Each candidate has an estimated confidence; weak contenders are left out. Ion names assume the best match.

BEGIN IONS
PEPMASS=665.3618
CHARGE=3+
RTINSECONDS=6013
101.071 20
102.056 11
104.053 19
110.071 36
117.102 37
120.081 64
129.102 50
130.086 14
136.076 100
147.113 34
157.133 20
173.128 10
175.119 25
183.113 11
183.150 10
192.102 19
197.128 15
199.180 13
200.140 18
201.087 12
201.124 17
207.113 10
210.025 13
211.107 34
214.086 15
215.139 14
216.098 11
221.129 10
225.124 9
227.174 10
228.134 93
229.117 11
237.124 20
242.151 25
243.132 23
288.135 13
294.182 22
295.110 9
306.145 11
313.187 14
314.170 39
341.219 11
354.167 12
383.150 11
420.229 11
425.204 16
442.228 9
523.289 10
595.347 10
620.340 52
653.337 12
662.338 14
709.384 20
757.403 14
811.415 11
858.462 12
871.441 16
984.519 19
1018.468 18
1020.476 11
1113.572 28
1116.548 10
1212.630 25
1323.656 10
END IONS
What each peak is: {"147.11": "y1", "294.18": "y2", "523.29": "y4", "620.34": "y5", "757.40": "y6", "871.44": "y7", "984.52": "y8", "1113.57": "y9", "1212.63": "y10", "228.13": "b2", "341.22": "b3", "129.10": "y1-H2O", "130.09": "y1-NH3", "1323.66": "y11-NH3", "662.34": "y11-NH3^2", "211.11": "b2-NH3", "200.14": "a2", "313.19": "internal ALQ", "314.17": "internal LEA", "442.23": "internal QLEA", "101.07": "Q immonium", "102.06": "E immonium", "110.07": "H immonium", "120.08": "F immonium"}
Match: VQLEALQVELNHPTQFK
Estimated confidence: confident
Mods: none; Elemental formula: C90H144N24O27; Precursor error: +0.1 ppm; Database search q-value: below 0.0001; From protein: Nucleoporin p54 (DPMN_191577, A0A9D4BEK5); Measured neutral mass: 1993.064 Da; Stretches of unproven order: V1-Q2, E4-Q7, T14-Q15

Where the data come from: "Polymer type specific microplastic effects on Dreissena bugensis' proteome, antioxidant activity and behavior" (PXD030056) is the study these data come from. The sample was prepared from Dreissena rostriformis bugensis. Conditions of this sample: material: digestive gland. Protease: trypsin. Tandem mass spectra were obtained on Q Exactive HF-X.